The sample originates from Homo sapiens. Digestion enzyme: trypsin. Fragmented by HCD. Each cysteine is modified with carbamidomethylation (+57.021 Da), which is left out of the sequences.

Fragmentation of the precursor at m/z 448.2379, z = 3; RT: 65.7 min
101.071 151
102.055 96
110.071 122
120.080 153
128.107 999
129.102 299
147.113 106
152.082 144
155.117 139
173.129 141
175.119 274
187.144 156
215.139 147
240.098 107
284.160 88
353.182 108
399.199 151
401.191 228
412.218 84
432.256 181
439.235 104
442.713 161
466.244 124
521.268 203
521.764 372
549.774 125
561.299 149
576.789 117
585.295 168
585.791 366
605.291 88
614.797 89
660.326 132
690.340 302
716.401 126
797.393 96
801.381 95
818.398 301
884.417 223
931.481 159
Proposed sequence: [Acetyl]-LQQLQEEKER (almost certain, 99%)
Modifications: acetylation on the N-terminus
Error: +2.3 ppm
Bond coverage: 7 of 9
Source protein: Differentially expressed in FDCP 6 homolog (DEF6, Q9H4E7)
Position in protein: 350-359
Protein's organism: Homo sapiens
What each peak is: 101.071 is immonium Q, 102.055 is immonium E, 128.107 is a1, 175.119 is y1, 284.160 is b2, 401.191 is y6-NH3++, 412.218 is b3, 432.256 is y3, 466.244 is y7++, 521.268 is y8-H2O++, 521.764 is y8-NH3++, 561.299 is y4, 585.295 is y9-H2O++, 585.791 is y9-NH3++, 690.340 is y5, 818.398 is y6, 931.481 is y7